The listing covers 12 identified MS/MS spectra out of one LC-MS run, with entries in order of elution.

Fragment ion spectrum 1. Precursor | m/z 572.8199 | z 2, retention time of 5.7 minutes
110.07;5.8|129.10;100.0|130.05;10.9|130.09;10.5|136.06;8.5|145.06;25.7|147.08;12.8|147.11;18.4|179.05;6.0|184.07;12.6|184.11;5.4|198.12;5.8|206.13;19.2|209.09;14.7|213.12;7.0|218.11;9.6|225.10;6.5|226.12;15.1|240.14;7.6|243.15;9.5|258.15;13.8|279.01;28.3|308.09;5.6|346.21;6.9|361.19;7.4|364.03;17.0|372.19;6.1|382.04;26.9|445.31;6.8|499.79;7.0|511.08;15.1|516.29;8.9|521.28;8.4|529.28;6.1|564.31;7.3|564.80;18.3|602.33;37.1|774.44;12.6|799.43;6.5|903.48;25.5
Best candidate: KVQQSEVKAQ [90%]
Molecular formula: C48H85N15O17
Mass error: +0.4 ppm
Taxon: Mus musculus
Fragment ions:
y_1	147.08
y_2	218.11
y_3	346.21
b_7	799.43
b_9^2	499.79
y_1-NH3	130.05
precursor-NH3^2	564.31

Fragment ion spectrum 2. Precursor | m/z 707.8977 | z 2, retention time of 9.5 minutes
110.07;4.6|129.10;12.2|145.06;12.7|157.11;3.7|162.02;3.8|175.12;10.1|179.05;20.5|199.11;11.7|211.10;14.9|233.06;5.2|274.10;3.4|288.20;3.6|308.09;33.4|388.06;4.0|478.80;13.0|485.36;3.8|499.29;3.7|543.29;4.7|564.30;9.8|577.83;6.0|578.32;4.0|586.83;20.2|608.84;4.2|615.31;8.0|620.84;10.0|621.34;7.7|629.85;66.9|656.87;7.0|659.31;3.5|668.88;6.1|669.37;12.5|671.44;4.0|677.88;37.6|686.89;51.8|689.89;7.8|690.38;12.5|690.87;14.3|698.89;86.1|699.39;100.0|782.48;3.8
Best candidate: LESEREARRLR [99%]
Molecular formula: C57H103N23O19
Mass error: +0.6 ppm
Taxon: Mus musculus
Fragment ions:
y_1	175.12
y_2	288.20
y_5	671.44
y_7^2	478.80
y_9^2	586.83
b_5	615.31
b_9^2	564.30
b_10^2	620.84
y_1-H2O	157.11
y_6-H2O	782.48
y_9-H2O^2	577.83
y_9-NH3^2	578.32
precursor-H2O^2	698.89
precursor-NH3^2	699.39

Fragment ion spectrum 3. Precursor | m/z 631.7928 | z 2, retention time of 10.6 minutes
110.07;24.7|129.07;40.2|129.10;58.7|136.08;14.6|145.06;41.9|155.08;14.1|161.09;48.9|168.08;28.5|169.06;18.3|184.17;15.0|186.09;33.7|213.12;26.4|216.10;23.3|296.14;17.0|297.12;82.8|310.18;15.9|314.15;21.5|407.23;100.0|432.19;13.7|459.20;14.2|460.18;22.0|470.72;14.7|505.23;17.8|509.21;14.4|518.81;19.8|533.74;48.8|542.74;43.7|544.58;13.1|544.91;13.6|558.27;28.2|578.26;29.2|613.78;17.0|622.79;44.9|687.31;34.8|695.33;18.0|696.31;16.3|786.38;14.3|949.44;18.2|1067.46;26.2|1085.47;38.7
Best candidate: QGQYVHTGSSGAA [90%]
Molecular formula: C52H79N17O20
Mass error: +1.8 ppm
Taxon: Mus musculus
Fragment ions:
y_2	161.09
y_8	687.31
y_9	786.38
y_10	949.44
b_2	186.09
b_3	314.15
b_2-H2O	168.08
b_2-NH3	169.06
b_3-H2O	296.14
b_3-NH3	297.12
b_4-H2O	459.20
b_4-NH3	460.18
b_5-H2O	558.27
b_6-H2O	695.33
b_6-NH3	696.31
b_9-H2O^2	470.72
b_11-NH3	1085.47
b_11-H2O^2	542.74
b_12-H2O^2	578.26
precursor-H2O^2	622.79
int. GA	129.07
int. GS	145.06
int. SGA	216.10
imm(H)	110.07
imm(Y)	136.08

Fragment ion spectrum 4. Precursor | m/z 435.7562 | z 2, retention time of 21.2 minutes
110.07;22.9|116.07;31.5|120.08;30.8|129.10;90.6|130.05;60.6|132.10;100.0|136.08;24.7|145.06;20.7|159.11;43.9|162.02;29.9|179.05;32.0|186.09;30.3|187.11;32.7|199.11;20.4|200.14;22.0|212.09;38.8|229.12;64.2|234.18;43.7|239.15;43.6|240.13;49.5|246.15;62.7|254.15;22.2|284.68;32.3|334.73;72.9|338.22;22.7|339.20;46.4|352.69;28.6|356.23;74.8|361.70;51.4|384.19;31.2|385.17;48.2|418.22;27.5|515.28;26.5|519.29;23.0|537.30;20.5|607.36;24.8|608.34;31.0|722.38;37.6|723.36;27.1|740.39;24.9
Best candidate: QKVPTANL [99%]
Molecular formula: C38H67N11O12
Mass error: +0.9 ppm
Taxon: Mus musculus
Fragment ions:
y_1	132.10
y_2	246.15
y_5	515.28
b_3	356.23
y_2-NH3	229.12
b_2-H2O	239.15
b_2-NH3	240.13
b_3-H2O	338.22
b_3-NH3	339.20
b_5-NH3	537.30
b_6-H2O	607.36
b_6-NH3	608.34
b_7-NH3	722.38
b_7-NH3^2	361.70
int. AN	186.09
int. PT	199.11
int. PTAN	384.19

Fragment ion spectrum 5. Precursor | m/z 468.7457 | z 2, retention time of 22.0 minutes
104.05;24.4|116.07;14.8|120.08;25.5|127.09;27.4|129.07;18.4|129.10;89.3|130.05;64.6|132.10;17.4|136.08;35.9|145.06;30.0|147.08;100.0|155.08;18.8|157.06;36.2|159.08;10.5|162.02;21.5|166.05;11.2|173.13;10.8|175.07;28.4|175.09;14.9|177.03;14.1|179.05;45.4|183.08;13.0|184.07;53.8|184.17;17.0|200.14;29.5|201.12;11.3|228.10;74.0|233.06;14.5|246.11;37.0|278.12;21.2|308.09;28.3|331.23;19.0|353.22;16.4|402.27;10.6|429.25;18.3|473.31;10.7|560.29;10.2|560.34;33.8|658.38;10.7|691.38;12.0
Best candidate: SSAMSAAKAI [99%]
Molecular formula: C38H69N11O14S
Mass error: +2.4 ppm
Taxon: Mus musculus
Fragment ions:
y_1	132.10
y_3	331.23
y_4	402.27
y_5	473.31
y_6	560.34
y_7	691.38
b_2	175.07
b_3	246.11
b_2-H2O	157.06
b_3-H2O	228.10
a_2	147.08
imm(M)	104.05

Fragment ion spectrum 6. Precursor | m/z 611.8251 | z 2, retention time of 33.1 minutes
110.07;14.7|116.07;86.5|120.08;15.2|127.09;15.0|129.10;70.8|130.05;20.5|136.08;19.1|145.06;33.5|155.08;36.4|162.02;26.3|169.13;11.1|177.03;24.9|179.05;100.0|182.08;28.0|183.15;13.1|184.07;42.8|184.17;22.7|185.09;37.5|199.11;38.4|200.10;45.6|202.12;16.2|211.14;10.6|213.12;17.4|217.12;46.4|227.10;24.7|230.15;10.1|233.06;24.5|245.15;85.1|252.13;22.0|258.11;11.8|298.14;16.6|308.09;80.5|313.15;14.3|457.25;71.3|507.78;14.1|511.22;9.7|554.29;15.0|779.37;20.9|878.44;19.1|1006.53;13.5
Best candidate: [Acetyl]-AAQESLHVKTP [99%]
Molecular formula: C53H87N15O18
Mass error: +0.2 ppm
Taxon: Mus musculus
Fragment ions:
y_1	116.07
y_2	217.12
b_2	185.09
b_3	313.15
b_7	779.37
b_8	878.44
b_9	1006.53
b_10^2	554.29
y_2-H2O	199.11
b_5-H2O	511.22
imm(H)	110.07

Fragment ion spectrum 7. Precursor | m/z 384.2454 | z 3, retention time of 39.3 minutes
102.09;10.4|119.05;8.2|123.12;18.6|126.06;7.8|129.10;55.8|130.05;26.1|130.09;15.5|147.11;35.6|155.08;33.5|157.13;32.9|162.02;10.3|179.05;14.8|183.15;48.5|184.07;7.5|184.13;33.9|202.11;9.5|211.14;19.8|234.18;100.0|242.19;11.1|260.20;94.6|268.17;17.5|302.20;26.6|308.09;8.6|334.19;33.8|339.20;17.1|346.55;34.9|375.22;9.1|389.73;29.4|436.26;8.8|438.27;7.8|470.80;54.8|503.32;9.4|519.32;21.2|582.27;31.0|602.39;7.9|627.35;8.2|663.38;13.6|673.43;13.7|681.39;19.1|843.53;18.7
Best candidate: LPPGLAVKDLK [99%]
Molecular formula: C54H95N13O14
Mass error: +1.9 ppm
Taxon: Mus musculus
Fragment ions:
y_1	147.11
y_2	260.20
y_3	375.22
y_4	503.32
y_5	602.39
y_6	673.43
y_8	843.53
y_9^2	470.80
y_10^2	519.32
y_10^3	346.55
b_2	211.14
y_1-H2O	129.10
y_1-NH3	130.09
y_2-H2O	242.19
a_2	183.15
int. PGL	268.17
int. PGLA	339.20
int. PPGLA	436.26
int. PGLAV	438.27

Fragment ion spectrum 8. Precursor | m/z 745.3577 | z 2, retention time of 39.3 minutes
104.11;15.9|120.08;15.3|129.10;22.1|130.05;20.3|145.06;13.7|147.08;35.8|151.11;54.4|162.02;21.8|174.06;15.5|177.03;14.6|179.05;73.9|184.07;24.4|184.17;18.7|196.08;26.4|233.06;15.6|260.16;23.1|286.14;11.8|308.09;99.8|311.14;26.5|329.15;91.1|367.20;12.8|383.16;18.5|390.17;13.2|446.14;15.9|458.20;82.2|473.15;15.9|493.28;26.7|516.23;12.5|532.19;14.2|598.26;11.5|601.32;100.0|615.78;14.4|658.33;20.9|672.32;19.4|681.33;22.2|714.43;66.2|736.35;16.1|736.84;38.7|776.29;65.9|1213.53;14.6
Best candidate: [Acetyl]-MDSERDVRAQLQ [99%]
Molecular formula: C59H100N20O23S
Mass error: +1.2 ppm
Taxon: Mus musculus
Fragment ions:
y_1	147.08
y_2	260.16
y_6	714.43
y_8^2	493.28
y_10^2	601.32
b_1	174.06
b_6	776.29
b_8^2	516.23
b_10^2	615.78
b_11^2	672.32
y_1-NH3	130.05
b_10-NH3	1213.53
precursor-H2O^2	736.35
precursor-NH3^2	736.84

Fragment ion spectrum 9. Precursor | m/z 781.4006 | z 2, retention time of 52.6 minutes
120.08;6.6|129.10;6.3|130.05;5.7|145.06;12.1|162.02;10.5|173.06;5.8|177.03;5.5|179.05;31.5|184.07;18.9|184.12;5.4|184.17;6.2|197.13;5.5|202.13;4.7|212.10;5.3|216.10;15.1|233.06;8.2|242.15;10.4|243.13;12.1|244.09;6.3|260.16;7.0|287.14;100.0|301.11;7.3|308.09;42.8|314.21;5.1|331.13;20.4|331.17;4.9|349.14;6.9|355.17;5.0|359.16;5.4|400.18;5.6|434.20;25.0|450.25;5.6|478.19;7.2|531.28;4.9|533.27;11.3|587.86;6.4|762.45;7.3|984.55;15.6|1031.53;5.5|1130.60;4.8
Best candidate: SQNQGGKAFIVGDQI [90%]
Molecular formula: C67H108N20O23
Mass error: -1.9 ppm
Fragment ions:
y_2	260.16
y_5	531.28
b_2	216.10
b_10	1031.53
b_11	1130.60
y_2-H2O	242.15
y_2-NH3	243.13
imm(F)	120.08

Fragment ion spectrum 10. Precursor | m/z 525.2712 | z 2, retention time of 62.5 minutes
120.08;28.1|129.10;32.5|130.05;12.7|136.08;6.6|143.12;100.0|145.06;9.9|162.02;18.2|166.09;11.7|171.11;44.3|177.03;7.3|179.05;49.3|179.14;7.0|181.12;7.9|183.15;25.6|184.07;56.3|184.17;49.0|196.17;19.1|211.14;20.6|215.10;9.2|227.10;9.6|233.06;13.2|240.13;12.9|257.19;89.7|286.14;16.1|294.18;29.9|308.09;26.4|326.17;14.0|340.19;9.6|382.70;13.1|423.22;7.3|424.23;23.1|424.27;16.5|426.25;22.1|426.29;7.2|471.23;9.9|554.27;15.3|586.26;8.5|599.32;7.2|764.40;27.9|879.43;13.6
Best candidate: AVDPIMEKF [99%]
Molecular formula: C48H76N10O14S
Mass error: +1.5 ppm
Taxon: Mus musculus
Fragment ions:
y_1	166.09
y_2	294.18
y_3	423.22
y_4	554.27
y_6	764.40
y_6^2	382.70
y_7	879.43
b_2	171.11
b_3	286.14
a_2	143.12
int. DPI	326.17
int. PIME	471.23
int. PIMEK	599.32
imm(F)	120.08

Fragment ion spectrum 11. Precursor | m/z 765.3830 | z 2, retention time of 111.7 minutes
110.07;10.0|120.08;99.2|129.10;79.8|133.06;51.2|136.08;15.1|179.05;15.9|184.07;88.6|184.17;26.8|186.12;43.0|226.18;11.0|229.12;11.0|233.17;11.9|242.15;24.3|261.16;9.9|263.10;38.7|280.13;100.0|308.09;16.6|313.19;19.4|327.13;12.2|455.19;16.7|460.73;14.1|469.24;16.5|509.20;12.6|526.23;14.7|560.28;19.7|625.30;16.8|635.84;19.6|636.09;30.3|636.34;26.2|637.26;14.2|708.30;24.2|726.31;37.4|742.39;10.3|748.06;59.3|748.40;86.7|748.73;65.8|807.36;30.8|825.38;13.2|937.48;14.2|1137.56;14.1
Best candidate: [Acetyl]-GTPNDQAVLQAIFN [90%]
Molecular formula: C67H104N18O23
Mass error: -0.5 ppm
Taxon: Mus musculus
Fragment ions:
y_1	133.06
y_2	280.13
b_7	726.31
b_8	825.38
b_11	1137.56
y_2-NH3	263.10
b_5-H2O	509.20
b_6-H2O	637.26
b_7-H2O	708.30
b_8-H2O	807.36
int. LQA	313.19
int. PND	327.13
int. PNDQ	455.19
int. PNDQA	526.23
int. PNDQAV	625.30
imm(F)	120.08

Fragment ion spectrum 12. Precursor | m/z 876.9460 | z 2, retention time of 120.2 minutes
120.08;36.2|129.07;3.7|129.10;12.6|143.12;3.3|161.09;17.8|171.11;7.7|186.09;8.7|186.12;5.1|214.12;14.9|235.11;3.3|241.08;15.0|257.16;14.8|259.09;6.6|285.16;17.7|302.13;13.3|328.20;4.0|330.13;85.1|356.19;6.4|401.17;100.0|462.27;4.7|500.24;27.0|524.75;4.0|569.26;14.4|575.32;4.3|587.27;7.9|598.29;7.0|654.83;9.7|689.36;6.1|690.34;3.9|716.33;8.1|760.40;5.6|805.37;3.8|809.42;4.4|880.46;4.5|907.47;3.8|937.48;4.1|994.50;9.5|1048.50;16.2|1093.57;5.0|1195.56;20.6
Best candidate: [Acetyl]-TDAAVSFAKDFLAGGVAA [99%]
Molecular formula: C79H121N19O26
Mass error: +2.5 ppm
Taxon: Mus musculus
Fragment ions:
y_2	161.09
b_2	259.09
b_3	330.13
b_4	401.17
b_5	500.24
b_6	587.27
b_8	805.37
b_10	1048.50
b_10^2	524.75
b_11	1195.56
b_11^2	598.29
b_12^2	654.83
b_13^2	690.34
b_2-H2O	241.08
b_6-H2O	569.26
b_7-H2O	716.33
a_3	302.13
int. AG	129.07
int. AV-CO	143.12
int. AV	171.11
int. AGG	186.09
int. GGV	214.12
int. SF	235.11
int. AGGV	285.16
imm(F)	120.08

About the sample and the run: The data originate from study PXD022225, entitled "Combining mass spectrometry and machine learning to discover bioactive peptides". The sample was obtained from Mus musculus. Peptidome map of seven metabolically active mouse tissues (liver, muscle, ileum, brain, pancreas, epididymal and subcutaneous fat) from four diabetes-research mouse groups: leptin receptor-deficient db/db versus db/+ on C57BL/KS, and C57BL/6J on low-fat versus high-fat diet, with 12 animals per group. The data were used to train a machine learning model that ranks candidate bioactive peptides, some of which were then tested for function. The peptides under study were measured in the absence of a protease digestion step. Frag. method: HCD.